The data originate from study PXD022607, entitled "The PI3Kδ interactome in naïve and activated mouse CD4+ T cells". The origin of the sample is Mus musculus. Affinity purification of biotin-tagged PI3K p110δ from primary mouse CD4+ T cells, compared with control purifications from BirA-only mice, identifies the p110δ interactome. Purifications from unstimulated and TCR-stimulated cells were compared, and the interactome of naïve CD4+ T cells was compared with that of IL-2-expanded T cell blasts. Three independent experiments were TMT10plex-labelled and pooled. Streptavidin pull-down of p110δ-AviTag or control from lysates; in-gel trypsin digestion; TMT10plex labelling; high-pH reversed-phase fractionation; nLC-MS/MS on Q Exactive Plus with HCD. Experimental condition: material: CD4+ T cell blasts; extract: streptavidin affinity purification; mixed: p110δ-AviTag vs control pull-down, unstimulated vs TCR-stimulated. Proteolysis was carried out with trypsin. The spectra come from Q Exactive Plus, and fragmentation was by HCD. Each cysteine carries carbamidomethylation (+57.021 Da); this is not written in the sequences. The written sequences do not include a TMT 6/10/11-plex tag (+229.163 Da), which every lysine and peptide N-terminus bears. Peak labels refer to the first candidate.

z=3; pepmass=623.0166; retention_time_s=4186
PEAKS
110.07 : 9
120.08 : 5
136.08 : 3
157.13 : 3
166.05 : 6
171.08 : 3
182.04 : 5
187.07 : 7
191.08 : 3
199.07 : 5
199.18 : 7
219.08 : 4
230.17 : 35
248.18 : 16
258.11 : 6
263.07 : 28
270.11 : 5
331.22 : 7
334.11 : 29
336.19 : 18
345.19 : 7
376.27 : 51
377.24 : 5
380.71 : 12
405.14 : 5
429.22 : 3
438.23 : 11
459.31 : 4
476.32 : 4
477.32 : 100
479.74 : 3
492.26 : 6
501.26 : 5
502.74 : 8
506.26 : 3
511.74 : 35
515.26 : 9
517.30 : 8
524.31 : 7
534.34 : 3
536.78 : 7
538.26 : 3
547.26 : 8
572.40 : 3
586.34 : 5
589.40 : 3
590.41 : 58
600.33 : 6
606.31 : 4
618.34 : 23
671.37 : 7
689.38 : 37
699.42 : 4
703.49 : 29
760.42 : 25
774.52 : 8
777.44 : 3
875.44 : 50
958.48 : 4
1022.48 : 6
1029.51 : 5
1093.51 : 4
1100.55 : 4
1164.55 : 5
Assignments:
376.27,y1
477.32,y2
590.41,y3
703.49,y4
774.52,y5
331.22,b1
517.30,b2
618.34,b3
689.38,b4
760.42,b5
875.44,b6
1022.48,b7
1093.51,b8
1164.55,b9
459.31,y2-H2O
572.40,y3-H2O
600.33,b3-H2O
671.37,b4-H2O
958.48,b7-CH4SO
1029.51,b8-CH4SO
1100.55,b9-CH4SO
187.07,int AD
191.08,int M(ox)A-CO
219.08,int M(ox)A
258.11,int AAD
263.07,int DM(ox)
334.11,int ADM(ox)
405.14,int AADM(ox)
230.17,intact tag
Shortlist:
#1 TWTAADM(ox)AALITK | 0.99
Chemical formula: C78[13C]8H141N17[15N]2O24S
Precursor mass error: -2.5 ppm
Bonds covered: 12 of 12
Neutral mass: 1866.028 Da
Stretches of unproven order: none